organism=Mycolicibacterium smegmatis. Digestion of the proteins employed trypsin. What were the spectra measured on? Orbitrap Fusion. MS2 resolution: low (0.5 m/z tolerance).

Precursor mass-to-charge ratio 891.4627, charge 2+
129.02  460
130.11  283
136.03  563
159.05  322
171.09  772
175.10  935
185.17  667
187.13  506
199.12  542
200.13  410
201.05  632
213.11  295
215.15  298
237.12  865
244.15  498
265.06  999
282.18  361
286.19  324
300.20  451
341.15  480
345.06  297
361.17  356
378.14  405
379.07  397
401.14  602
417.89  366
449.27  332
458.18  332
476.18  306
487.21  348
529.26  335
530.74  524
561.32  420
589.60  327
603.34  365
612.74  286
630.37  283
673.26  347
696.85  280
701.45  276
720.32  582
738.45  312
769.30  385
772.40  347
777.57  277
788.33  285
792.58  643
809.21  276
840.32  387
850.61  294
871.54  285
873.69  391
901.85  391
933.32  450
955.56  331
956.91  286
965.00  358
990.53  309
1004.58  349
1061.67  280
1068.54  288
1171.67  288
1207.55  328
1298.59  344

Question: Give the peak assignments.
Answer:
| m/z | ion |
|---|---|
| 159.05 | immonium W |
| 171.09 | a2 |
| 175.10 | y1 |
| 199.12 | b2 |
| 282.18 | b3-H2O |
| 300.20 | b3 |
| 561.32 | y4 |
| 769.30 | y6 |
| 792.58 | y14++ |
| 840.32 | y7 |
| 955.56 | y8 |
| 1068.54 | y9 |
| 1298.59 | y11 |

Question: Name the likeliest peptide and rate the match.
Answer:
#1 VVTIADDLDAAHWVTR - very strong, 99%

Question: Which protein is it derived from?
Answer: TatD-related deoxyribonuclease (tatD, I7G7N5), residues 53 to 68.

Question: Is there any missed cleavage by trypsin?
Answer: Zero.

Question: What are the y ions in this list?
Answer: y1, y4, y6, y7, y8, y9, y11 and y14.

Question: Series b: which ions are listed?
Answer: b2 and b3.